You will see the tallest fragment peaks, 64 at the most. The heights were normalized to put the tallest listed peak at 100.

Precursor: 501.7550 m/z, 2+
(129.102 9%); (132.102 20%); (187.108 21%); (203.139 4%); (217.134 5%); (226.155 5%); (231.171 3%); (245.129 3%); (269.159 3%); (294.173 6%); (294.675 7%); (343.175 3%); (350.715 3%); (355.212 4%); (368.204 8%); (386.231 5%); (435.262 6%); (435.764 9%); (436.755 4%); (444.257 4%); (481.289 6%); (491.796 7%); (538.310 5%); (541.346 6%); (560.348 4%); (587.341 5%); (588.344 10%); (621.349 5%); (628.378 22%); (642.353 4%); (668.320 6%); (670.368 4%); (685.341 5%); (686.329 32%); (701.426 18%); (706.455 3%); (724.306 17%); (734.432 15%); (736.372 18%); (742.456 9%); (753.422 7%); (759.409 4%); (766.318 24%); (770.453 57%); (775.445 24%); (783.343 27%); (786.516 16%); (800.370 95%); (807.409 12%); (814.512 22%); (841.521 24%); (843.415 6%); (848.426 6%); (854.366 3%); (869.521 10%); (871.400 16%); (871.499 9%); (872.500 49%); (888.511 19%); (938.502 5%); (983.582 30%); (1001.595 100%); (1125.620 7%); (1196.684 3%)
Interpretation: NPRIGM[Oxidation]DAL
Chance of being right: 0.99
Modified residues: oxidation on M6 | Monoisotopic mass: 1001.4964 Da | Error: -1.0 ppm | Matched intensity: 29% | Backbone bonds with an ion: 6 of 8 | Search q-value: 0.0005 | Taxon: Homo sapiens | Order not shown by the fragments: N1-R3
Peak assignments:
(129.102 9%) = unknown; (132.102 20%) = y1; (187.108 21%) = unknown; (203.139 4%) = y2; (217.134 5%) = unknown; (226.155 5%) = unknown; (231.171 3%) = unknown; (245.129 3%) = unknown; (269.159 3%) = unknown; (294.173 6%) = unknown; (294.675 7%) = unknown; (343.175 3%) = b6++; (350.715 3%) = unknown; (355.212 4%) = unknown; (368.204 8%) = b3; (386.231 5%) = unknown; (435.262 6%) = unknown; (435.764 9%) = unknown; (436.755 4%) = unknown; (444.257 4%) = unknown; (481.289 6%) = b4; (491.796 7%) = unknown; (538.310 5%) = b5; (541.346 6%) = unknown; (560.348 4%) = unknown; (587.341 5%) = unknown; (588.344 10%) = unknown; (621.349 5%) = b6-CH4SO; (628.378 22%) = unknown; (642.353 4%) = unknown; (668.320 6%) = b6-NH3; (670.368 4%) = unknown; (685.341 5%) = b6; (686.329 32%) = internal-PRIGM[Oxidation]D; (701.426 18%) = unknown; (706.455 3%) = unknown; (724.306 17%) = unknown; (734.432 15%) = unknown; (736.372 18%) = b7-CH4SO; (742.456 9%) = unknown; (753.422 7%) = unknown; (759.409 4%) = unknown; (766.318 24%) = unknown; (770.453 57%) = unknown; (775.445 24%) = unknown; (783.343 27%) = b7-NH3; (786.516 16%) = unknown; (800.370 95%) = b7; (807.409 12%) = b8-CH4SO; (814.512 22%) = unknown; (841.521 24%) = unknown; (843.415 6%) = a8; (848.426 6%) = unknown; (854.366 3%) = unknown; (869.521 10%) = unknown; (871.400 16%) = b8; (871.499 9%) = unknown; (872.500 49%) = unknown; (888.511 19%) = unknown; (938.502 5%) = unknown; (983.582 30%) = unknown; (1001.595 100%) = unknown; (1125.620 7%) = unknown; (1196.684 3%) = unknown
Another precursor seems to contribute: KPFSGPVRL (2+, m/z 500.80): 226.155 b2, 541.346 y5, 628.378 y6, 775.445 y7, 872.500 y8

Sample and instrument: The sample under study is from Homo sapiens. Conditions of this sample: strain: C1R.B*07:02; material: B-lymphoblastoid cells; genotype: transfected with HLA-B*07:02; treatment: uninfected; extract: HLA class I peptides immunopurified with W6/32 antibody; fraction: pool 7. The peptides were analyzed without enzymatic digestion. Instrument used: Q Exactive.